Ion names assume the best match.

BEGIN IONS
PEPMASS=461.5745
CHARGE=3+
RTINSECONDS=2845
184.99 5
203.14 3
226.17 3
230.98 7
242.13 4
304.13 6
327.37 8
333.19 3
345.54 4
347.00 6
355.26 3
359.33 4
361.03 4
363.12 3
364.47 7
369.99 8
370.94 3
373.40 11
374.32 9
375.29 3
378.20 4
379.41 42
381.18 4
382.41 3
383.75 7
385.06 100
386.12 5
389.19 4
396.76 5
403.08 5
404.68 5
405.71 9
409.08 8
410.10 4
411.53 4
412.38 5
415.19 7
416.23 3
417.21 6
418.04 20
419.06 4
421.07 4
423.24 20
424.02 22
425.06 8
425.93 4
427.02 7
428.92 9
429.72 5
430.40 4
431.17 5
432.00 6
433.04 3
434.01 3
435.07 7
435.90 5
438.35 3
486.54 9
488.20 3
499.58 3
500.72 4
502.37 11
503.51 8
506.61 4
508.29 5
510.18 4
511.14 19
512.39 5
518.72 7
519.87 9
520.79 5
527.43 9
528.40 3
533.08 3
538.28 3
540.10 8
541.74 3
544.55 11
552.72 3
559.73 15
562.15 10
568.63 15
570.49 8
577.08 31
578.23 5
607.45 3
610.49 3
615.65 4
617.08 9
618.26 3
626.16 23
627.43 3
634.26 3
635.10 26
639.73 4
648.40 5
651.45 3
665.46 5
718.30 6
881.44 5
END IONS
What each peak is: 385.06 -> y9^3; 577.08 -> y9^2; 626.16 -> b10^2; 502.37 -> y4; 562.15 -> b9^2; 527.43 -> y8^2; 617.08 -> b10-H2O^2 or b5; 718.30 -> b6; 665.46 -> y5; 881.44 -> b7
Potential peptides:
#1 DDVRMTYKIKN (confidence 0.99)
Modifications: none
Chemical formula: C59H99N17O19S
Error: -0.5 ppm
Intensity explained: 26%
Backbone bonds with an ion: 6 of 10
Taxon: Schizosaccharomyces pombe
Order taken from the database: R4-T6, K8-I9

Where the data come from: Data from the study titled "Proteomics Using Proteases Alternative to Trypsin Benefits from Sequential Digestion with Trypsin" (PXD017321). Sample from Schizosaccharomyces pombe OY26. Acquisition details: instrument LTQ Orbitrap Elite, fragmentation CID. MS2 resolution: low (0.5 m/z tolerance).